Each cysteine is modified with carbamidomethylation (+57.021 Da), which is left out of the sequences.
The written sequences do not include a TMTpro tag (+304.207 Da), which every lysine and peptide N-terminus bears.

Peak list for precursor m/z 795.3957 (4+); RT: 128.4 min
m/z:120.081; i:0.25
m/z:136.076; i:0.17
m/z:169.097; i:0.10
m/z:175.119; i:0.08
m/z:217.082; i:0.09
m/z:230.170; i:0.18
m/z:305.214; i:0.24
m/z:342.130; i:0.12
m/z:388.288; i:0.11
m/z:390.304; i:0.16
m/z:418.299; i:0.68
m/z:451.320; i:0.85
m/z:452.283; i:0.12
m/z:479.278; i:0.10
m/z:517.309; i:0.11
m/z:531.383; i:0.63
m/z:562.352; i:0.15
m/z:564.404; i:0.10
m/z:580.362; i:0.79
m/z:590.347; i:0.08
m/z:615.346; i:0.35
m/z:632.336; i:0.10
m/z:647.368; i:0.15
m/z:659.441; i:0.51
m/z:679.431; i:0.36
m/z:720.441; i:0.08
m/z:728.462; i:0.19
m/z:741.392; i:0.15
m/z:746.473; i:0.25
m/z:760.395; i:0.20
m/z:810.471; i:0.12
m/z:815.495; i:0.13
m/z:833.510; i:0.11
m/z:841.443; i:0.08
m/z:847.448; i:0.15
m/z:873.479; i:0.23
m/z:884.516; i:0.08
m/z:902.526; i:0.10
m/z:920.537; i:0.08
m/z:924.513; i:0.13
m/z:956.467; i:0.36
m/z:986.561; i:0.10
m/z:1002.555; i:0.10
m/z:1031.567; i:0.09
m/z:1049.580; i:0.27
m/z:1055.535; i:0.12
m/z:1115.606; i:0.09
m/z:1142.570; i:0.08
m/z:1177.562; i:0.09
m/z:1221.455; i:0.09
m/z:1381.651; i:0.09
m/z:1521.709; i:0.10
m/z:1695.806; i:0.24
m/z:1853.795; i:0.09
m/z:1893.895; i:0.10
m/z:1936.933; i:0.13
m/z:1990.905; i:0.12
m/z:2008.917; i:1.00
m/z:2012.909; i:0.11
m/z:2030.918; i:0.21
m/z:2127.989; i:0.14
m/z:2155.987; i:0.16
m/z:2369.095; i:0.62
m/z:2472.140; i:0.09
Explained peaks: {"120.081": "imm F", "136.076": "imm Y", "217.082": "internal SE", "305.214": "whole tag", "390.304": "a1", "418.299": "b1", "451.320": "y1", "531.383": "b2", "562.352": "y2-H2O", "580.362": "y2", "659.441": "b3", "679.431": "y3", "728.462": "b4-H2O", "746.473": "b4", "810.471": "y4", "815.495": "b5-H2O", "833.510": "b5", "902.526": "b6-H2O", "920.537": "b6", "924.513": "y5", "1031.567": "b7-H2O", "1049.580": "b7", "1521.709": "b11", "1893.895": "b15", "1990.905": "b16-H2O", "2008.917": "b16", "2012.909": "y15-H2O", "2030.918": "y15", "2127.989": "a17", "2155.987": "b17", "2369.095": "b19"}
Sequence: ILQSSSEVGYDAMLGDFVNMVEK plus a calcium ion in place of two protons (+37.947 Da), site not determined (confidence 90%)
Protein match: 60 kDa heat shock protein, mitochondrial (Hspd1, P63038)
Position in protein: 494-516
Taxon: Mus musculus

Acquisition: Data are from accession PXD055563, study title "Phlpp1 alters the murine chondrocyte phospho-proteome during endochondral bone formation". Sample source (organism): Mus musculus. Conditions of this sample: material: chondrocytes; extract: total protein (unenriched); fraction: 07. Protease for the digest: trypsin. Tandem mass spectra were obtained on Orbitrap Fusion Lumos.